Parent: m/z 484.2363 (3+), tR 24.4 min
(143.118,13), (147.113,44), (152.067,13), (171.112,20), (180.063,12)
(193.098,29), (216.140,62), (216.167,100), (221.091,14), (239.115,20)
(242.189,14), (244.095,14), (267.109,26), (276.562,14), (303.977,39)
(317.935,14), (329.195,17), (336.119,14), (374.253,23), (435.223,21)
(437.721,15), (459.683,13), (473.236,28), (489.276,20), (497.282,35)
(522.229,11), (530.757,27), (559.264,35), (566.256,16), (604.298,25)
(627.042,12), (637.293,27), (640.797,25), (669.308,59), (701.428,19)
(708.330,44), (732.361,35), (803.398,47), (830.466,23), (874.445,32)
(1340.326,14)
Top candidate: IGYGDAAAQDDARK, probability 0.99
Modified residues: none; Elemental formula: C60H95N19O23; Calculated mass: 1449.6848 Da; Precursor mass error: +1.5 ppm; Explained intensity: 47%; Bonds covered: 12 of 13; Source protein: Guanine nucleotide-binding protein (G protein), alpha transducing activity polypeptide 1 (gnat1, Q90WX6); Taxon: Danio rerio; Precursor neutral mass: 1449.687 Da; Termini: one end was not made by the enzyme; Residues the ladder does not order: A12-R13
Peak assignments:
669.31  y13^2
803.40  y7
147.11  y1
559.26  y11^2
732.36  y6
874.45  y8
193.10  int. GY-CO
473.24  y9^2
530.76  y10^2
604.30  y5
640.80  y12^2
374.25  y3
171.11  b2
489.28  y4
437.72  y8^2
221.09  int. GY
336.12  int. YGD
143.12  a2

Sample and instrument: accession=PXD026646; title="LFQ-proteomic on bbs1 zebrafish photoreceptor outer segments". The material is from Danio rerio. Recorded for this sample: material: photoreceptor outer segments (retina); genotype: bbs1 knockout; time: adult, 5 months; extract: sucrose gradient enriched outer segments. Enzymatic digestion was performed using trypsin. Acquisition details: instrument Q Exactive HF, fragmentation HCD.